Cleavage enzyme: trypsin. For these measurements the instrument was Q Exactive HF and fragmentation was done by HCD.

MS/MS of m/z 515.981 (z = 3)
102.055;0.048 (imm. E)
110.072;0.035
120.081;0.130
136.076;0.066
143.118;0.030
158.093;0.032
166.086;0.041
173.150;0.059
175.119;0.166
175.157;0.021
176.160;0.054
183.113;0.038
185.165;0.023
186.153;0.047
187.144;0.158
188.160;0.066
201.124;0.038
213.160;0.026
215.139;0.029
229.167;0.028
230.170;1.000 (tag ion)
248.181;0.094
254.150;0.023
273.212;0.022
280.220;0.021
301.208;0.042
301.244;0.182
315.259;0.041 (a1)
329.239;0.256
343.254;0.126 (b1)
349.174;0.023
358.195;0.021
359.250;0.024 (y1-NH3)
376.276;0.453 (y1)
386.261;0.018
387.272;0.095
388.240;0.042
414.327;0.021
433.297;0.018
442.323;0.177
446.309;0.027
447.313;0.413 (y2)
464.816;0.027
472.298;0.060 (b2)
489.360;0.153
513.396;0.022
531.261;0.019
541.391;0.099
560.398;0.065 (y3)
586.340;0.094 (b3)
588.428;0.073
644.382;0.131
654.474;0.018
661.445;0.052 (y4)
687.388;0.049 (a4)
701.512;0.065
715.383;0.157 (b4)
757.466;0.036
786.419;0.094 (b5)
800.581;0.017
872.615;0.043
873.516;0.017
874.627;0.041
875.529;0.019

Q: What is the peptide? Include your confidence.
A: (tmt)-IENEAVTLAK(tmt)
Probability: 99%

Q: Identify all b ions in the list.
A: b1, b2, b3, b4 and b5.

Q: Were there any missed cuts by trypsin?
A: No.